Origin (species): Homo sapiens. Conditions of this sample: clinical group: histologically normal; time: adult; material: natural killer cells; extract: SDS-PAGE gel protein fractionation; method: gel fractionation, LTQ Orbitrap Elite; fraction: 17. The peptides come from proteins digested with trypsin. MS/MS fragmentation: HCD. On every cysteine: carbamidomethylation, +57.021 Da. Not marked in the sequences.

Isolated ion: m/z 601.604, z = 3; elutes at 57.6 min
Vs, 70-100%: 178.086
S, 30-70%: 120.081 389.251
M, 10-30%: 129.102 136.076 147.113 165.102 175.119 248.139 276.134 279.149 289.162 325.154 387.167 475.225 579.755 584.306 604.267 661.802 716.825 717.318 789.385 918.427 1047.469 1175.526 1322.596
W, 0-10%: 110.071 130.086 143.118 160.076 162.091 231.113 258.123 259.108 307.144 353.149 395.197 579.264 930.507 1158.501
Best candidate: (+42.01)-YFQFQEEGKEGENR
How sure: 99%
Mods: acetylation on the N-terminus; Monoisotopic mass: 1801.7907 Da; Share of listed intensity explained: 71%; Source protein: Actin-related protein 2/3 complex subunit 2 (ARPC2, O15144); Neutral mass: 1801.790 Da; Stretches of unproven order: Y1-F2, G8-K9, G11-E12
Fragment ions: 175.119 -> y1, 289.162 -> y2, 475.225 -> y4, 604.267 -> y5, 789.385 -> y7, 395.197 -> y7++, 918.427 -> y8, 1047.469 -> y9, 1175.526 -> y10, 1322.596 -> y11, 661.802 -> y11++, 353.149 -> b2, 1158.501 -> y10-NH3, 579.264 -> y10-H2O++, 579.755 -> y10-NH3++, 716.825 -> y12-H2O++, 717.318 -> y12-NH3++, 178.086 -> a1, 325.154 -> a2, 248.139 -> internal FQ-CO, 276.134 -> internal FQ, 120.081 -> immonium F, 136.076 -> immonium Y